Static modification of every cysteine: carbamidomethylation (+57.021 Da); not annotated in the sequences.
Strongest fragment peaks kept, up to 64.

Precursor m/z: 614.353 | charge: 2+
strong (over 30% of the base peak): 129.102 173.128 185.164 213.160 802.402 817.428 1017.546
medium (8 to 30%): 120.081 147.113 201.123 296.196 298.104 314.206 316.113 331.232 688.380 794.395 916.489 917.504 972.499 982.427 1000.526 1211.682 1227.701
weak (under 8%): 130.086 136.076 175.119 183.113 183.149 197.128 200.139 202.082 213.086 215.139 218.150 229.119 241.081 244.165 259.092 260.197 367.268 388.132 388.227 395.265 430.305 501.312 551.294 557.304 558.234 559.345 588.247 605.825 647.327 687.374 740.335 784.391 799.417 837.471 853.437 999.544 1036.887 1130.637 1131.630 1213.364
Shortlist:
  KVYTLYELAK (very likely)
Modified residues: none | Elemental formula: C59H94N12O16 | Matched intensity: 20% | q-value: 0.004 | Measured neutral mass: 1226.691 Da | Order taken from the database: K1-V2, T4-E7
Explained peaks:
mz,ion
129.102,y1-H2O
130.086,y1-NH3
136.076,imm Y
147.113,y1
200.139,y2-H2O
201.123,y2-NH3
218.150,y2
314.206,y3-NH3
331.232,y3
837.471,y7
1000.526,y8
1227.701,parent
Likely co-fragmented peptide: VLTVEEEVALK (2+), giving b2 213.160, y2 260.197, y4 430.305, y5 559.345, y7 817.428, y9 1017.546

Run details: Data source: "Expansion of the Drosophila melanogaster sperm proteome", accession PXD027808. The sample is from Drosophila melanogaster. Sperm in LDS buffer with reducing agent, 1D SDS-PAGE, in-gel trypsin digestion; nano C18 EASY-spray column, 120 min acetonitrile gradient; Q Exactive, data-dependent Top 20 MS/MS. The sample: strain: w1118; material: sperm from seminal vesicles; time: 7 days old; medium: cornmeal medium. The protease here was trypsin. Acquisition instrument: Q Exactive.